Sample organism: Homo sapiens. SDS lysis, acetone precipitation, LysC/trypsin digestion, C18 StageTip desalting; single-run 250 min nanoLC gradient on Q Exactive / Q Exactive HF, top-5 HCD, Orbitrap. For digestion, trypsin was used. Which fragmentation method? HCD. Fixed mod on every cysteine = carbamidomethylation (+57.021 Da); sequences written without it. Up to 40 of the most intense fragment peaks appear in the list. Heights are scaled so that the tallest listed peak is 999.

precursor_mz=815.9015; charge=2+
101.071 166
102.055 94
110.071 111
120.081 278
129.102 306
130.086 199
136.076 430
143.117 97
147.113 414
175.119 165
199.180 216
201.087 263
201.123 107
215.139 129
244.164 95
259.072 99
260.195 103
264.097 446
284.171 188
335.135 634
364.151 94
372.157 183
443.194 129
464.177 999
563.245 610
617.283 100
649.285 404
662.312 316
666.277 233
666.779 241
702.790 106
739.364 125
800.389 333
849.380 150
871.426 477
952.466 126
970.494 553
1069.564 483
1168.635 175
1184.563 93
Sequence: [Acetyl]-GYAEVVVASENSVHK (probable, 90%)
Modified residues: acetylation on the N-terminus
Elemental formula: C71H111N19O25
Calculated mass: 1629.7999 Da
Precursor mass error: -7.0 ppm
Explained intensity: 37%
Protein: Cleavage and polyadenylation specificity factor subunit 7 (CPSF7, Q8N684)
Matched peaks:
101.071 166 ?
102.055 94 imm E
110.071 111 imm H
120.081 278 ?
129.102 306 y1-H2O
130.086 199 y1-NH3
136.076 430 imm Y
143.117 97 ?
147.113 414 y1
175.119 165 ?
199.180 216 ?
201.087 263 ?
201.123 107 ?
215.139 129 ?
244.164 95 ?
259.072 99 ?
260.195 103 ?
264.097 446 ?
284.171 188 y2
335.135 634 ?
364.151 94 int YAE
372.157 183 ?
443.194 129 ?
464.177 999 ?
563.245 610 ?
617.283 100 ?
649.285 404 ?
662.312 316 ?
666.277 233 ?
666.779 241 ?
702.790 106 ?
739.364 125 ?
800.389 333 y7
849.380 150 ?
871.426 477 y8
952.466 126 ?
970.494 553 y9
1069.564 483 y10
1168.635 175 y11
1184.563 93 ?